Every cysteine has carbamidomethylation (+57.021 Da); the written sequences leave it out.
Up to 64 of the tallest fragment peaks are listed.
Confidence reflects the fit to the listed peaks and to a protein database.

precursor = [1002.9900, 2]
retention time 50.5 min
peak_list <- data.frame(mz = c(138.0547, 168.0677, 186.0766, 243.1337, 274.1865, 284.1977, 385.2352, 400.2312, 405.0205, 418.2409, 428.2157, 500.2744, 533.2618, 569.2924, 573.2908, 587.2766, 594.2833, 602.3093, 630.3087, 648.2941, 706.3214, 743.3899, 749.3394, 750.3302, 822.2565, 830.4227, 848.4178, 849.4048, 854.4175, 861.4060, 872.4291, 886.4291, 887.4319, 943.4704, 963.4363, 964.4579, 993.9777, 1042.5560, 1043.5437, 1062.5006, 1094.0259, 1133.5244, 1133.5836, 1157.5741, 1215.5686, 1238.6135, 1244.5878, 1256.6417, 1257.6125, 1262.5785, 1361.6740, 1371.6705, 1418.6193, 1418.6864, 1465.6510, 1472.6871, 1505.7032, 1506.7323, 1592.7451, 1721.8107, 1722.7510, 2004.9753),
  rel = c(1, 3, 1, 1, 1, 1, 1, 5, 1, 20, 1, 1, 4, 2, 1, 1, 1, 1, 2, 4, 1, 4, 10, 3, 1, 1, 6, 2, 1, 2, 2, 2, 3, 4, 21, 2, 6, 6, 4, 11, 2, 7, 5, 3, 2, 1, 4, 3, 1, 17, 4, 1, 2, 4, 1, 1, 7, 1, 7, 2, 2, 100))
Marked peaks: int IE at 243.13 | y2+ at 274.19 | b3+ at 284.20 | y4-H2O+ at 400.23 | y4+ at 418.24 | b5+ at 500.27 | y5+ at 533.26 | b6-H2O+ at 569.29 | y6+ at 648.29 | b8+ at 743.39 | y7+ at 749.34 | y8+ at 848.42 | b9-H2O+ at 854.42 | y17++ at 861.41 | b9+ at 872.43 | b10+ at 943.47 | y9+ at 963.44 | p-H2O++ at 993.98 | b11+ at 1042.56 | y10+ at 1062.50 | y11+ at 1133.52 | b12+ at 1157.57 | b13-H2O+ at 1238.61 | y12-H2O+ at 1244.59 | b13+ at 1256.64 | y12+ at 1262.58 | y13+ at 1361.67 | y14+ at 1418.69 | b15+ at 1472.69 | y15+ at 1505.70 | y16+ at 1592.75 | y17+ at 1721.81 | p+ at 2004.98
Putative IDs:
1. GIIESSGVEAVDVTDDGSVR	99%
Chemical formula: C82H137N23O35
Theoretical neutral mass: 2003.9647 Da
Mass error: +0.4 ppm
Intensity explained: 84%
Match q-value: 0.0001
Observed mass: 2003.965 Da

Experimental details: enzyme=trypsin. Source instrument: TripleTOF 5600.